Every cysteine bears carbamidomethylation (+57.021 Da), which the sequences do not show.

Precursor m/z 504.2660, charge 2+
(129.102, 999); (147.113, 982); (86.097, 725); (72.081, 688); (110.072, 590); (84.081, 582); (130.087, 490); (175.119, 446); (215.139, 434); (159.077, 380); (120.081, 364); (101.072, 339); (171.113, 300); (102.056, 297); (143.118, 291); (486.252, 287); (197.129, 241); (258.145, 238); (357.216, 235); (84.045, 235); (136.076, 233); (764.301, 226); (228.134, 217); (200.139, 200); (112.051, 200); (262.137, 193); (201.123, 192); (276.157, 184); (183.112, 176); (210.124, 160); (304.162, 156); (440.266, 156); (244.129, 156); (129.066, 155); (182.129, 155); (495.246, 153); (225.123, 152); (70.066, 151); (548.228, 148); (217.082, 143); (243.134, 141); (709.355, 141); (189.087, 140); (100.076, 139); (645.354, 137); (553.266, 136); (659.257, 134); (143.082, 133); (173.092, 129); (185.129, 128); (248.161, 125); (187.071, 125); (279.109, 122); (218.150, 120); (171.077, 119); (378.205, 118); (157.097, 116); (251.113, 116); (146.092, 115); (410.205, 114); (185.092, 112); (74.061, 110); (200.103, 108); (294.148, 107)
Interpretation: VAQGVSATM(ox)K (98%)
Formula: C41H74N12O15S | Theoretical neutral mass: 1006.5117 Da | Error: +5.7 ppm | Cleavages seen: 5 of 9 | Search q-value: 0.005 | Neutral mass: 1006.517 Da
Fragment ions: [(129.102, "y1-H2O"), (147.113, "y1"), (72.081, "immonium V"), (84.081, "immonium K-NH3"), (130.087, "y1-NH3"), (101.072, "immonium Q"), (171.113, "b2"), (143.118, "a2"), (258.145, "internal VSA"), (84.045, "immonium Q-NH3"), (244.129, "internal GVS"), (709.355, "y7"), (645.354, "y7-CH4SO"), (553.266, "y5"), (410.205, "y8-H2O^2"), (74.061, "immonium T"), (294.148, "y2")]

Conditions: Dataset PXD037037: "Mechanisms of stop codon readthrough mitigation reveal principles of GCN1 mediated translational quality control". Species listed for the study: Caenorhabditis elegans and Homo sapiens. Digest: trypsin. Note that the data were acquired on Q Exactive HF with HCD fragmentation.